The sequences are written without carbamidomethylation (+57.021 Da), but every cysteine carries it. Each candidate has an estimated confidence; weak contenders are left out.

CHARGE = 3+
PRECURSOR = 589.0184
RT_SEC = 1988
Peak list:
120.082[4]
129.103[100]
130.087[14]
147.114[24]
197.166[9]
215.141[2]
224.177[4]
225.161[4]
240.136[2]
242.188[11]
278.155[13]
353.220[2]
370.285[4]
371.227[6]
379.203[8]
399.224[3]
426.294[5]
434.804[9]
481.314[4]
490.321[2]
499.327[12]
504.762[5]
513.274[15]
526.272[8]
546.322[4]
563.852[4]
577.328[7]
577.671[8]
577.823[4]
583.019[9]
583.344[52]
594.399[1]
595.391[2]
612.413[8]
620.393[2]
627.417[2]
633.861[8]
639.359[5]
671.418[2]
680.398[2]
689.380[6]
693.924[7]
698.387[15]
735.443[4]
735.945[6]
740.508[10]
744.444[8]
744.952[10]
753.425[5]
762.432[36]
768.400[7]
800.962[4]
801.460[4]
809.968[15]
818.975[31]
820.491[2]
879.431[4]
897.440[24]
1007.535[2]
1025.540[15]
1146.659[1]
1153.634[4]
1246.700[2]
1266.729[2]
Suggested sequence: KLKELKKEELFTMK, probability 99%
Modified residues: none | Formula: C81H141N19O22S | Calculated monoisotopic mass: 1764.0219 Da | Matched intensity: 92% | Cleavages seen: 13 of 13 | Neutral mass: 1764.033 Da
Matched peaks: {"129.103": "y1-H2O", "583.344": "p-NH3+++", "762.432": "y12++", "818.975": "y13++", "897.440": "y7", "147.114": "y1", "1025.540": "y8", "513.274": "y8++", "698.387": "y11++", "809.968": "b13++", "130.087": "y1-NH3", "278.155": "y2", "499.327": "b4", "242.188": "b2", "740.508": "b6", "744.952": "b12++ M+1", "583.019": "p-H2O+++", "434.804": "b7++", "744.444": "b12++", "612.413": "b5", "526.272": "y4", "633.861": "y10++", "379.203": "y3", "768.400": "y6", "693.924": "b11++", "577.328": "y9++", "689.380": "y11-H2O++", "735.945": "b12-NH3++", "426.294": "b7-NH3++", "639.359": "y5", "753.425": "y12-H2O++", "504.762": "y8-NH3++", "801.460": "b13-NH3++", "735.443": "b12-H2O++", "225.161": "b2-NH3", "481.314": "b4-H2O", "120.082": "imm(F)", "546.322": "y13+++", "1153.634": "y9", "563.852": "b9++", "224.177": "b2-H2O", "879.431": "y7-H2O", "800.962": "b13-H2O++", "370.285": "b3", "620.393": "b10++", "1266.729": "y10", "595.391": "b5-NH3", "490.321": "b8-H2O++", "1007.535": "y8-H2O", "594.399": "b5-H2O"}

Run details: The material is from Homo sapiens. The peptides come from proteins digested with trypsin. Ions fragmented via HCD.